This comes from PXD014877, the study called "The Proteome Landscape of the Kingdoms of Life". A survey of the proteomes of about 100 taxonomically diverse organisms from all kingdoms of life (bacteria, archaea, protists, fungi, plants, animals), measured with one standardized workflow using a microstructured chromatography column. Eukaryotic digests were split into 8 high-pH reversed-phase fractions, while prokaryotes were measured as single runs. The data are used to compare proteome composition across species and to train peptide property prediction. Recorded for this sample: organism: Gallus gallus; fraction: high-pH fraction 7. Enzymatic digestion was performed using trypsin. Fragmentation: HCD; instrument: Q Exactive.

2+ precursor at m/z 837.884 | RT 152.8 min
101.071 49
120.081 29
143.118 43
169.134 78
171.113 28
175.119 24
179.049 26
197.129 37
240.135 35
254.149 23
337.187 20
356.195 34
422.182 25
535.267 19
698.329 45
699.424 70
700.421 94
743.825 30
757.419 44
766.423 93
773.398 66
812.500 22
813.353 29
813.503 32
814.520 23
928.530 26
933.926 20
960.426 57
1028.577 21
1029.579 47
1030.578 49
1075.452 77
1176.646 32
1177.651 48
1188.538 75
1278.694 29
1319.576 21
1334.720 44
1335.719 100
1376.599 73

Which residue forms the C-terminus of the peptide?
Arginine (R)

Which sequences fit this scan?
AVQGMLDFDYIC(cam)SR
Confidence: high

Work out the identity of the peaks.
y(8) = 1075.452, y(9) = 1188.538, y(11) = 1376.599, y(7) = 960.426, imm. Q = 101.071, y(5) = 698.329, a(2) = 143.118, b(4) = 356.195, y(12)-H2O^2+ = 743.825, y(6) = 813.353, imm. F = 120.081, b(2) = 171.113, y(3) = 422.182, y(1) = 175.119, y(10) = 1319.576, y(4) = 535.267

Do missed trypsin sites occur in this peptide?
Zero.

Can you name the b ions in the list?
b2 and b4.

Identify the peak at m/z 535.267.
The signal at m/z 535.267 corresponds to y(4), namely the last 4 residues (ICSR), charge 1+.

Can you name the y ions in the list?
y1, y3, y4, y5, y6, y7, y8, y9, y10 and y11.